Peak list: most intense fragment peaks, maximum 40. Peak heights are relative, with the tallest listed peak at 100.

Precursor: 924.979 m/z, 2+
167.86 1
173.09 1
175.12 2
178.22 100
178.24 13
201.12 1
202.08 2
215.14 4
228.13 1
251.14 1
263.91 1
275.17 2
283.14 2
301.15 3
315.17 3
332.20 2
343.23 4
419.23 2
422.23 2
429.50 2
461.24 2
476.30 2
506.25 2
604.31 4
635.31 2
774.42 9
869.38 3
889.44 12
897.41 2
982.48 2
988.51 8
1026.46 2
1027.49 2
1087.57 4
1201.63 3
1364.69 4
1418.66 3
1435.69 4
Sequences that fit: {"VSNIAYNVVN(deam)GIC(cam)TPVK": "99%"}
Formula: C81H133N21O26S | Theoretical neutral mass: 1847.9451 Da | Explained intensity: 25%
Peak annotations: [(343.23, "y3"), (604.31, "y5"), (774.42, "y7"), (889.44, "y8"), (988.51, "y9"), (1087.57, "y10"), (1201.63, "y11"), (1364.69, "y12"), (301.15, "b3"), (283.14, "b3-H2O"), (315.17, "int SNI")]

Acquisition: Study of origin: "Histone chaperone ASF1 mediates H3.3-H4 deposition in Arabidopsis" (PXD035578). Material from Arabidopsis thaliana was analysed. Conditions of this sample: strain: Col-0; method: IP-MS, 140 min gradient, Orbitrap. The protein sample was treated with trypsin for digestion. Fragmentation | HCD.